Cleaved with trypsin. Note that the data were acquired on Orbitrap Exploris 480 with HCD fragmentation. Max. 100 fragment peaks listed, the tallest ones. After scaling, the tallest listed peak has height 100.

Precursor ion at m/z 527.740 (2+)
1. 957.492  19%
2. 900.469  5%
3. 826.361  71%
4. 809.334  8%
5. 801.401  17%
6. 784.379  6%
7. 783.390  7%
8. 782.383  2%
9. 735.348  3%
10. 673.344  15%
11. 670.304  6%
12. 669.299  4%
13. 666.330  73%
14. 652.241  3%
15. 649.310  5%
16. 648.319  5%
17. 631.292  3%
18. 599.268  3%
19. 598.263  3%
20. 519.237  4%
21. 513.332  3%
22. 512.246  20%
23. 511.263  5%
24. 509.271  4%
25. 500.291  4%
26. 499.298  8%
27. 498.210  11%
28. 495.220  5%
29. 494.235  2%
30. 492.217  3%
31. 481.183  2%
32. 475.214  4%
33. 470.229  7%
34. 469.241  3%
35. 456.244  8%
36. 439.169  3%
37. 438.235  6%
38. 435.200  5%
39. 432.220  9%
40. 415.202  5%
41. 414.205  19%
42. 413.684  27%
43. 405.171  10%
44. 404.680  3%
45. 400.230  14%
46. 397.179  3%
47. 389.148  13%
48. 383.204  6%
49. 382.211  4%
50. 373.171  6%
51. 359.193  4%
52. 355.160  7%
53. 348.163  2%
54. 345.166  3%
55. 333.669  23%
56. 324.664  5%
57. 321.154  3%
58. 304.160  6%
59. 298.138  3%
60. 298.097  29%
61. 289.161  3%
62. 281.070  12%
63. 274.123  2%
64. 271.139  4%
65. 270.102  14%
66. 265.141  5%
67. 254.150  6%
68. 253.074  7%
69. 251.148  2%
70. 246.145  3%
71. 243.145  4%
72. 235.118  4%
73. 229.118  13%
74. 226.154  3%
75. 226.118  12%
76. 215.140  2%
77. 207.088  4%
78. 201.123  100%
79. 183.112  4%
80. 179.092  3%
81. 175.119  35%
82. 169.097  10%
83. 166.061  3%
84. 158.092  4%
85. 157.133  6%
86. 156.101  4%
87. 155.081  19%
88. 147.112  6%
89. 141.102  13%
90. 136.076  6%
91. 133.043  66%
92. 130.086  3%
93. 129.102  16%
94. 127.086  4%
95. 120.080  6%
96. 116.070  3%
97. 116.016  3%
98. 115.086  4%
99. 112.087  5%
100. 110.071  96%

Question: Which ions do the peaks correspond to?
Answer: 175.119 [y1+], 304.160 [y2+], 432.220 [y3+], 265.141 [y4++], 666.330 [y5+], 333.669 [y5++], 826.361 [y6+], 413.684 [y6++], 470.229 [y7++], 229.118 [b2+], 389.148 [b3+], 158.092 [y1-NH3+], 414.205 [y3-H2O+], 511.263 [y4-H2O+], 512.246 [y4-NH3+], 648.319 [y5-H2O+], 649.310 [y5-NH3+], 324.664 [y5-H2O++], 809.334 [y6-NH3+], 404.680 [y6-H2O++], 405.171 [y6-NH3++], 201.123 [a2+], 226.118 [internal PQ], 235.118 [internal HP], 270.102 [internal C[Carbamidomethyl]H-CO], 274.123 [internal IC[Carbamidomethyl]], 298.097 [internal C[Carbamidomethyl]H], 355.160 [internal PQE], 492.217 [internal HPQE], 110.071 [immonium H], 112.087 [immonium R-NH3], 133.043 [immonium C(cam)]

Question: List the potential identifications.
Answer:
#1 DIC[Carbamidomethyl]HPQER 99%

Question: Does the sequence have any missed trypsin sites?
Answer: There are none.

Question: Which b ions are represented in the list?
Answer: b2 and b3.